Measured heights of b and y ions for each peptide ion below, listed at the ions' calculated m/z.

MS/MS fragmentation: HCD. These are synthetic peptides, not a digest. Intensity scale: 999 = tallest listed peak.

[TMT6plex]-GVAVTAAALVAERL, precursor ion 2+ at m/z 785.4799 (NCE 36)
- (132.102 49) y(1)
- (287.192 512) b(1)
- (288.203 585) y(2)
- (386.260 901) b(2)
- (457.297 999) b(3)
- (488.283 146) y(4)
- (556.366 682) b(4)
- (587.351 146) y(5)
- (657.413 463) b(5)
- (700.435 97) y(6)
- (719.933 560) b(13)^2+
- (728.450 658) b(6)
- (771.472 171) y(7)
- (799.488 463) b(7)
- (842.509 219) y(8)
- (870.525 779) b(8)
- (913.547 292) y(9)
- (983.609 512) b(9)
- (1014.594 755) y(10)
- (1082.677 244) b(10)
- (1113.663 292) y(11)
- (1153.714 97) b(11)
- (1184.700 609) y(12)
- (1282.757 97) b(12)
- (1283.768 219) y(13)

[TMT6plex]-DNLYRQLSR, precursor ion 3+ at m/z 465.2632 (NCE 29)
- (175.119 420) y(1)
- (262.151 120) y(2)
- (330.201 50) y(5)^2+
- (345.197 689) b(1)
- (375.235 190) y(3)
- (411.733 70) y(6)^2+
- (446.248 320) b(5)^2+
- (459.240 729) b(2)
- (503.294 370) y(4)
- (510.277 220) b(6)^2+
- (525.296 999) y(8)^2+
- (566.819 300) b(7)^2+
- (572.324 589) b(3)
- (610.335 490) b(8)^2+
- (735.387 100) b(4)

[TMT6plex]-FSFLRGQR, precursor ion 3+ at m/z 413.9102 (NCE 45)
- (175.119 759) y(1)
- (258.654 10) y(4)^2+
- (303.178 80) y(2)
- (315.196 20) y(5)^2+
- (360.199 519) y(3)
- (377.239 949) b(1)
- (388.730 20) y(6)^2+
- (432.246 60) y(7)^2+
- (440.766 10) b(5)^2+
- (464.271 999) b(2)
- (516.300 20) y(4)
- (611.339 170) b(3)
- (724.423 40) b(4)

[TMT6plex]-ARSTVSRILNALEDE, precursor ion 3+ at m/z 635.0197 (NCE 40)
- (148.060 793) y(1)
- (229.158 147) b(2)^2+
- (263.087 735) y(2)
- (272.674 44) b(3)^2+
- (301.207 88) b(1)
- (323.198 29) b(4)^2+
- (392.130 29) y(3)
- (416.248 29) b(6)^2+
- (494.298 264) b(7)^2+
- (550.841 59) b(8)^2+
- (607.383 147) b(9)^2+
- (664.404 999) b(10)^2+
- (699.923 970) b(11)^2+
- (756.465 411) b(12)^2+
- (820.986 382) b(13)^2+
- (878.499 264) b(14)^2+

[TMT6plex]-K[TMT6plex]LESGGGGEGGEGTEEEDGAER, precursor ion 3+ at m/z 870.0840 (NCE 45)
- (175.119 519) y(1)
- (294.218 120) b(1)^2+
- (304.162 50) y(2)
- (350.760 60) b(2)^2+
- (375.199 30) y(3)
- (415.281 220) b(3)^2+
- (432.220 999) y(4)
- (458.797 70) b(4)^2+
- (487.308 80) b(5)^2+
- (515.818 120) b(6)^2+
- (544.329 140) b(7)^2+
- (547.247 140) y(5)
- (572.840 180) b(8)^2+
- (587.428 180) b(1)
- (637.361 170) b(9)^2+
- (665.872 140) b(10)^2+
- (676.290 110) y(6)
- (694.383 120) b(11)^2+
- (700.512 40) b(2)
- (758.904 60) b(12)^2+
- (787.415 30) b(13)^2+
- (805.332 110) y(7)
- (829.555 70) b(3)
- (916.587 30) b(4)
- (934.375 50) y(8)
- (973.608 20) b(5)
- (1030.630 20) b(6)
- (1035.422 20) y(9)
- (1087.651 30) b(7)
- (1092.444 100) y(10)
- (1144.673 20) b(8)
- (1221.487 10) y(11)
- (1273.715 20) b(9)
- (1278.508 10) y(12)
- (1330.737 10) b(10)
- (1335.530 30) y(13)

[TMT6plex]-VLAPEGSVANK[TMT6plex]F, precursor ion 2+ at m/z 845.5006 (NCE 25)
- (329.239 460) b(1)
- (442.323 410) b(2)
- (513.360 999) b(3)
- (523.344 50) y(2)
- (589.324 40) y(9)^2+
- (624.843 30) y(10)^2+
- (637.387 70) y(3)
- (681.385 10) y(11)^2+
- (708.424 90) y(4)
- (739.455 90) b(5)
- (762.961 200) b(11)^2+
- (796.477 20) b(6)
- (807.493 30) y(5)
- (883.509 30) b(7)
- (894.525 20) y(6)
- (951.546 100) y(7)
- (982.577 30) b(8)
- (1053.614 20) b(9)
- (1080.589 20) y(8)
- (1167.657 10) b(10)
- (1177.641 519) y(9)
- (1248.679 140) y(10)
- (1361.763 140) y(11)

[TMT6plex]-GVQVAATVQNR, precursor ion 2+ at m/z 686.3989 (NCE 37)
- (175.119 999) y(1)
- (287.192 519) b(1)
- (289.162 110) y(2)
- (386.260 539) b(2)
- (417.220 110) y(3)
- (514.319 989) b(3)
- (516.289 90) y(4)
- (613.387 739) b(4)
- (617.337 130) y(5)
- (684.424 729) b(5)
- (688.374 260) y(6)
- (755.461 649) b(6)
- (759.411 639) y(7)
- (856.509 619) b(7)
- (858.479 420) y(8)
- (955.577 160) b(8)
- (986.538 559) y(9)
- (1083.636 160) b(9)
- (1085.606 230) y(10)
- (1197.679 280) b(10)

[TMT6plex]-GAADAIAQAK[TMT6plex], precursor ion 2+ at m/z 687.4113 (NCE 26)
- (287.192 70) b(1)
- (358.229 160) b(2)
- (376.276 300) y(1)
- (429.266 140) b(3)
- (447.313 230) y(2)
- (544.293 999) b(4)
- (575.371 220) y(3)
- (615.330 240) b(5)
- (646.409 440) y(4)
- (728.414 400) b(6)
- (759.493 170) y(5)
- (799.451 210) b(7)
- (830.530 819) y(6)
- (927.510 220) b(8)
- (945.557 150) y(7)
- (998.547 170) b(9)
- (1016.594 200) y(8)
- (1087.631 60) y(9)

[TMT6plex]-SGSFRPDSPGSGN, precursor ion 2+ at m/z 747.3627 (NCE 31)
- (133.061 20) y(1)
- (190.082 10) y(2)
- (277.114 20) y(3)
- (317.202 50) b(1)
- (374.224 20) b(2)
- (431.188 150) y(5)
- (461.256 20) b(3)
- (488.756 999) b(7)^2+
- (518.221 170) y(6)
- (532.272 160) b(8)^2+
- (608.324 20) b(4)
- (609.309 30) b(10)^2+
- (652.825 60) b(11)^2+
- (681.336 110) b(12)^2+
- (730.300 70) y(8)
- (764.425 50) b(5)
- (976.505 100) b(7)
- (1063.537 20) b(8)
- (1177.523 20) y(12)

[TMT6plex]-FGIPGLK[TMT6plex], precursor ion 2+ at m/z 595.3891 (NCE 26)
- (376.276 80) y(1)
- (377.239 120) b(1)
- (434.260 100) b(2)
- (489.360 20) y(2)
- (547.344 789) b(3)
- (643.434 999) y(4)
- (701.418 10) b(5)
- (756.518 30) y(5)
- (813.540 140) y(6)
- (814.502 70) b(6)

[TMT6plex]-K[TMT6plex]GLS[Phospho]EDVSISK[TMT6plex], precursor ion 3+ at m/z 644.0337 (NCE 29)
- (294.218 120) b(1)^2+
- (322.728 110) b(2)^2+
- (376.276 649) y(1)
- (379.270 440) b(3)^2+
- (462.770 130) b(4)^2+
- (463.308 919) y(2)
- (527.291 150) b(5)^2+
- (576.392 430) y(3)
- (584.804 999) b(6)^2+
- (587.428 60) b(1)
- (634.339 729) b(7)^2+
- (663.424 969) y(4)
- (677.855 80) b(8)^2+
- (734.397 90) b(9)^2+
- (762.492 629) y(5)
- (777.913 60) b(10)^2+
- (877.519 160) y(6)
- (1006.562 190) y(7)